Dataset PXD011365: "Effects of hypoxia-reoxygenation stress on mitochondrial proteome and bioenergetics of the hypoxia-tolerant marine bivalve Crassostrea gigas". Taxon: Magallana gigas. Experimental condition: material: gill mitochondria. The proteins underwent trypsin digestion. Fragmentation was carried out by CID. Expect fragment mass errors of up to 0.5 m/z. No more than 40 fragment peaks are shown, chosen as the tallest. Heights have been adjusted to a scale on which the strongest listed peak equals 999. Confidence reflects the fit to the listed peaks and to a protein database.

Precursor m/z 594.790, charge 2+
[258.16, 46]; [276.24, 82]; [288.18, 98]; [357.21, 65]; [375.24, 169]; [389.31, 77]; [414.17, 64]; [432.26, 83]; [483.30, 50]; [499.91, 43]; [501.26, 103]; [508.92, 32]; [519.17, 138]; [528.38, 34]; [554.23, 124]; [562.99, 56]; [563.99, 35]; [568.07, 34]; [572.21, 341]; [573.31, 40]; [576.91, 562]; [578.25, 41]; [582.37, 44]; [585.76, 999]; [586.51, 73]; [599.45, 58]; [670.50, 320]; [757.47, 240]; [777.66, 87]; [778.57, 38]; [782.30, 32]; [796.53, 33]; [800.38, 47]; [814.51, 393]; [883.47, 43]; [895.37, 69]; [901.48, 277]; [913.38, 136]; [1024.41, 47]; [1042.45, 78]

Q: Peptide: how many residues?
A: Its length is 12 residues.

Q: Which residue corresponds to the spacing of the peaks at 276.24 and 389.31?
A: The observed gap, 113.07, agrees with the residue mass of leucine or isoleucine (L/I), 113.08.

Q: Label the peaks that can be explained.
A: 276.24 [y(2)]; 389.31 [y(3)]; 599.45 [y(5)]; 670.50 [y(6)]; 757.47 [y(7)]; 814.51 [y(8)]; 901.48 [y(9)]; 508.92 [y(10) 2+]; 288.18 [b(3)]; 375.24 [b(4)]; 432.26 [b(5)]; 519.17 [b(6)]; 800.38 [b(9)]; 913.38 [b(10)]; 1042.45 [b(11)]; 258.16 [y(2)-H2O]; 582.37 [y(5)-NH3]; 796.53 [y(8)-H2O]; 883.47 [y(9)-H2O]; 528.38 [y(11)-H2O 2+]; 357.21 [b(4)-H2O]; 414.17 [b(5)-H2O]; 501.26 [b(6)-H2O]; 572.21 [b(7)-H2O]; 782.30 [b(9)-H2O]; 585.76 [precursor-H2O 2+]; 573.31 [b(7)-H2O 13C]

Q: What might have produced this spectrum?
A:
1) DGDSGSAPLLEK, probability 99%

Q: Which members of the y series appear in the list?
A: y2, y3, y5, y6, y7, y8, y9 and y10.